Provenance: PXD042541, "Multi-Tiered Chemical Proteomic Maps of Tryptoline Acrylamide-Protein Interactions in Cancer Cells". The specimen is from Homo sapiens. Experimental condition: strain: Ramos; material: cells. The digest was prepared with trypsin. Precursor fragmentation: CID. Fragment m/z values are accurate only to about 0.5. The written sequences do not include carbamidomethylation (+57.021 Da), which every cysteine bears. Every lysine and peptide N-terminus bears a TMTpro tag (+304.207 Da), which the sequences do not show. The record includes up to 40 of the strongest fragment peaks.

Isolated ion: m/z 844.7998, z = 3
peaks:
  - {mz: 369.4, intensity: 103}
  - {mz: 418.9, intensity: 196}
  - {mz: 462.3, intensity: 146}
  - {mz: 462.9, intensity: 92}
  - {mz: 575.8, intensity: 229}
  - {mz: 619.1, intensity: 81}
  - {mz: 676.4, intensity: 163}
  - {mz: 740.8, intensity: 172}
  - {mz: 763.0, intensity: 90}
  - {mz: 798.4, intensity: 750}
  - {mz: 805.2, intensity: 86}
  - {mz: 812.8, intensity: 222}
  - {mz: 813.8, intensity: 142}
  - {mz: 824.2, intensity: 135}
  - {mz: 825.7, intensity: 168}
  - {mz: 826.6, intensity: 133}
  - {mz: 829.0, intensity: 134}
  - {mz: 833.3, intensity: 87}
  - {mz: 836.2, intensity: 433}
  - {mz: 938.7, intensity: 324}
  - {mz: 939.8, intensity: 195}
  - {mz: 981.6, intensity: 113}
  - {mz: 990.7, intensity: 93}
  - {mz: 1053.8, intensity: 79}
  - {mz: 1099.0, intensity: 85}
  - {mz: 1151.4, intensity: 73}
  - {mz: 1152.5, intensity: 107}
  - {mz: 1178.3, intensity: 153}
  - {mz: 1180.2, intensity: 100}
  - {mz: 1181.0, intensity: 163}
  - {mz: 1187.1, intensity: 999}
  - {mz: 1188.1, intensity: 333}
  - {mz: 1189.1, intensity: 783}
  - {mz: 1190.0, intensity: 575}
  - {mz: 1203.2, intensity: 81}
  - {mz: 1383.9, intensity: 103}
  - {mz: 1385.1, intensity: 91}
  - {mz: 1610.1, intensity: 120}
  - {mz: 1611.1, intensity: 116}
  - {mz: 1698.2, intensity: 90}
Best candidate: KVSPESNEDISTTVVYR
Certainty: secure, 99%
Modifications: only the fixed ones
Error: +1.9 ppm
Bond coverage: 9 of 16
From protein: Isoform 3 of Glutaminase kidney isoform, mitochondrial (GLS, O94925-3)
Organism: Homo sapiens
Precursor neutral mass: 2531.378 Da
Residues the ladder does not order: P4-E5, S11-R17
Fragment ions:
825.7  y7
938.7  y8
1053.8  y9
1383.9  y12
1610.1  y14
369.4  b1++
418.9  b2++
575.8  b5++
619.1  b6++
676.4  b7++
740.8  b8++
798.4  b9++
939.8  y8 isotope
1385.1  y12 isotope
1611.1  y14 isotope